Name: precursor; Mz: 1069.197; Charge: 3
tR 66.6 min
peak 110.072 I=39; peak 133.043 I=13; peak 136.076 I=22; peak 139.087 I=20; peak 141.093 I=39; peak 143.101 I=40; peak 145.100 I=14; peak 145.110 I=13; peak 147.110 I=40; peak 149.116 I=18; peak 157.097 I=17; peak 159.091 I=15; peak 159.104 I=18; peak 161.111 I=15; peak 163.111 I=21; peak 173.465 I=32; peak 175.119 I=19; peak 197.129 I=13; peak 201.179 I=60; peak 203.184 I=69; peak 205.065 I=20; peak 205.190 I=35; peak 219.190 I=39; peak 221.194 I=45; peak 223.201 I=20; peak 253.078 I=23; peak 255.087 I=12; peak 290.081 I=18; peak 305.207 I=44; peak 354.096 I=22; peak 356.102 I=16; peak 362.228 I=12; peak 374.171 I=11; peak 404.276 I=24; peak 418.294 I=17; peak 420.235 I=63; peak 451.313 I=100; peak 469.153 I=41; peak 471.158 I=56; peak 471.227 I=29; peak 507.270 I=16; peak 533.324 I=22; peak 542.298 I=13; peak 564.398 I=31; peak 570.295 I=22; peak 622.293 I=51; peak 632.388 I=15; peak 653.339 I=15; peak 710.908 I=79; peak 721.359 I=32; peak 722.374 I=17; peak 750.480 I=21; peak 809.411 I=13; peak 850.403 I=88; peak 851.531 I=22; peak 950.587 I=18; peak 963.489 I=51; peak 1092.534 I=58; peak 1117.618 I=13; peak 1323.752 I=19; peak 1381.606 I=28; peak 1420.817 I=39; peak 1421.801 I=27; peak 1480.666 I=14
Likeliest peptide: (itraq8)-DSDVELEC(cam)EVM(ox)GTPPFEVTWLK(itraq8)
Estimated confidence: 99%
Other candidates: none in contention
Modifications: an iTRAQ 8-plex tag on the N-terminus, carbamidomethylation on C8, oxidation on M11 and an iTRAQ 8-plex tag on K22 | Calculated mass: 3204.5820 Da | Explained intensity: 40% | Bonds covered: 16 of 21 | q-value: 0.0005 | Protein's organism: Sus scrofa | Observed mass: 3204.569 Da | Residues the ladder does not order: C8-E9, M11-T13, P15-E17
Peak annotations:
imm(C(cam))	133.04
imm(W)	159.09
int(PFE)	374.17
b1	420.24
y1	451.31
b2	507.27
y2	564.40
b3	622.29
y9(2+)	710.91
b4	721.36
y3	750.48
b5	850.40
y4	851.53
y5	950.59
b6	963.49
b7	1092.53
y8	1323.75
b9	1381.61
y9	1420.82
b10	1480.67

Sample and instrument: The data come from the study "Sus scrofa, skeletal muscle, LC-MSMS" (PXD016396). The biological material was derived from Sus scrofa domesticus. Recorded for this sample: run type: fraction series; strain: Duroc x Landrace x Large White crossbred; material: longissimus dorsi skeletal muscle; multiplexed diets: control (1.31% lysine), lysine deficiency (0.83% lysine), lysine rescue, pooled reference; fraction: 10. Protease: trypsin. Spectra were recorded on Orbitrap Fusion using HCD fragmentation.